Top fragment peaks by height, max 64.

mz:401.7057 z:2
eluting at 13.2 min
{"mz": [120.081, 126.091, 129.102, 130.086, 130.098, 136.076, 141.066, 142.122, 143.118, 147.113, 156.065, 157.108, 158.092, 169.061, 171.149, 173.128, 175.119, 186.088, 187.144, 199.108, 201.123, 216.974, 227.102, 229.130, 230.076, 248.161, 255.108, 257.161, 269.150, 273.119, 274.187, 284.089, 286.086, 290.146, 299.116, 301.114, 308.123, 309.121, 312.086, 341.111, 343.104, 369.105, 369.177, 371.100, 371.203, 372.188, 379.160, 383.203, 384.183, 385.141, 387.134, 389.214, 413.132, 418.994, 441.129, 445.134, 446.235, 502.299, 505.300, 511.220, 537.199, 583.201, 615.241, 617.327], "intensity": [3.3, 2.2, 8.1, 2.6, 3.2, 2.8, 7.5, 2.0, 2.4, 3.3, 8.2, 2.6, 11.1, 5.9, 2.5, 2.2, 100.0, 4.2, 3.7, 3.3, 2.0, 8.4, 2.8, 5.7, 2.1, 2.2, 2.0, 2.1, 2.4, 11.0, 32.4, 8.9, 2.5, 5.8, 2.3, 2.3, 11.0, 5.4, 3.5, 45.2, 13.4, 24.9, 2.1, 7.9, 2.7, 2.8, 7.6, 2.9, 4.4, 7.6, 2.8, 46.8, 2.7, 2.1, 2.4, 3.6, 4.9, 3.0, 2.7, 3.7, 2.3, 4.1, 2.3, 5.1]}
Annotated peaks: y(1)-H2O (157.108) | a(2) (158.092) | b(2)-NH3 (169.061) | y(1) (175.119) | b(2) (186.088) | internal ND (230.076) | y(2)-NH3 (257.161) | a(3) (273.119) | y(2) (274.187) | b(3)-NH3 (284.089) | b(3) (301.114) | y(3)-H2O (371.203) | y(3)-NH3 (372.188) | y(3) (389.214) | y(4) (502.299) | b(5)-H2O (511.220) | y(5) (617.327)
Possible peptides:
1) ANDLDVR [0.98]
Modified residues: none
Molecular formula: C32H55N11O13
Precursor mass error: -1.5 ppm
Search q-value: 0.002
Protein: Transcription factor EB (Tfeb, Q9R210)
Position in protein: 264-270
Taxon: Mus musculus
Measured neutral mass: 801.397 Da

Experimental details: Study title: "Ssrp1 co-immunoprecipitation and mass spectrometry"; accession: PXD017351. The biological source of the sample is Mus musculus. Sample conditions: strain: E14 embryonic stem cells; material: cells; treatment: bait: 3HA-Ssrp1; extract: anti-HA immunoprecipitation. The proteins were cleaved with trypsin. Acquisition: HCD on Q Exactive.